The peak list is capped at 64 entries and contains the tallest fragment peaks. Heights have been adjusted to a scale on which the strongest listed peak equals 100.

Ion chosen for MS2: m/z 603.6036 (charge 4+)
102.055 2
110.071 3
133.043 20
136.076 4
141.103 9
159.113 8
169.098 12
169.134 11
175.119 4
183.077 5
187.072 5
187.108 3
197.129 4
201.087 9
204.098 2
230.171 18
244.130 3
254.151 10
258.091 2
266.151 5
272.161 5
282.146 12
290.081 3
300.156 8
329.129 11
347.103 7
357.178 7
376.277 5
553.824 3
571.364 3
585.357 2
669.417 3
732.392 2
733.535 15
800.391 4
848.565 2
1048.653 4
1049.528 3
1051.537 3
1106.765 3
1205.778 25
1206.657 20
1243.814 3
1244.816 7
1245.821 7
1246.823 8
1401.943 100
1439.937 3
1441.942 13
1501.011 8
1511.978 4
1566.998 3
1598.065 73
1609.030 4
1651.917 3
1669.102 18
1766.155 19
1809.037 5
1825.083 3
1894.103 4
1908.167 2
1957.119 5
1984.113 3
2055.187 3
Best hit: [+42.0106]-ASVGEC[+57.0215]PAPVPVK[+229.1629]DK[+229.1629]K[+229.1629] [0.99]
Intensity explained: 71%; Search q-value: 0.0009; From protein: ATP synthase F(0) complex subunit f, mitochondrial (ATP5MF, P56134); Position in protein: 2-17; Precursor neutral mass: 2410.385 Da; Order not shown by the fragments: A1-S2, E5-C6, P11-K13
Fragment assignments: 102.055 [imm E]; 133.043 [imm C(cam)]; 141.103 [internal-PA-CO]; 159.113 [internal-SV-CO]; 169.098 [internal-PA]; 169.134 [internal-PV-CO]; 183.077 [b(2)-H2O]; 187.072 [internal-GE]; 187.108 [internal-SV]; 197.129 [internal-PV]; 201.087 [b(2)]; 230.171 [tag ion]; 244.130 [internal-SVG]; 258.091 [internal-C[+57.0215]P]; 266.151 [internal-PAP]; 272.161 [a(3)]; 282.146 [b(3)-H2O]; 290.081 [internal-EC[+57.0215]]; 300.156 [b(3)]; 329.129 [internal-C[+57.0215]PA]; 347.103 [internal-GEC[+57.0215]]; 357.178 [b(4)]; 376.277 [y(1)]; 669.417 [internal-PVK[+229.1629]D]; 733.535 [y(2)]; 848.565 [y(3)]; 1401.943 [y(6)]; 1501.011 [y(7)]; 1598.065 [y(8)]; 1669.102 [y(9)]; 1766.155 [y(10)]; 1908.167 [y(11)-H2O]

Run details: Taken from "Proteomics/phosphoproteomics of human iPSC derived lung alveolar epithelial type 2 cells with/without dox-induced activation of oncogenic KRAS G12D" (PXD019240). Taxon: Homo sapiens. The sample: strain: iPSC line with NKX2-1 GFP and SFTPC tdTomato reporters; material: iPSC-derived alveolar epithelial type 2 cells; genotype: doxycycline-inducible KRAS G12D in AAVS1; extract: whole proteome; tmt mix: doxycycline vs vehicle. The sample was digested using trypsin. MS used: Q Exactive HF-X. Peaks come from MaxQuant's processed lists, in which most multiply charged fragments are given as 1+.